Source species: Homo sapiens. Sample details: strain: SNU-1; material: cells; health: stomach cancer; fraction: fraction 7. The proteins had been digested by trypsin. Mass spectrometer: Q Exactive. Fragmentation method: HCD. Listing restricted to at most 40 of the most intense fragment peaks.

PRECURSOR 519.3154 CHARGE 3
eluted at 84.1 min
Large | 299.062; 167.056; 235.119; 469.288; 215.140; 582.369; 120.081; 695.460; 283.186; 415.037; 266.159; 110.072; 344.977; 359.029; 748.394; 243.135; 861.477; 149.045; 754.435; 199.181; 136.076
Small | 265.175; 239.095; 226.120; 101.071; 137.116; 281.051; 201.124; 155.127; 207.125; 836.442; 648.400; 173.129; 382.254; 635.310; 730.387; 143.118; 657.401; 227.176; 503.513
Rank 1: IEPHTGLLLLSVQK(+8)
Confidence: 0.99
Runners-up: nothing close
Modifications: a heavy SILAC label on K14
Calculated mass: 1554.9225 Da
Share of listed intensity explained: 41%
Backbone bonds with an ion: 9 of 13
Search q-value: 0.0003
Organism: Homo sapiens
Measured neutral mass: 1554.924 Da
Identified fragments: 101.07: immonium Q; 110.07: immonium H; 137.12: y1-H2O; 155.13: y1; 215.14: a2; 243.14: b2; 265.18: y2-H2O; 266.16: y2-NH3; 283.19: y2; 382.25: y3; 469.29: y4; 582.37: y5; 635.31: b6; 648.40: y12-H2O(2+); 657.40: y12(2+); 695.46: y6; 730.39: b7-H2O; 748.39: b7; 861.48: b8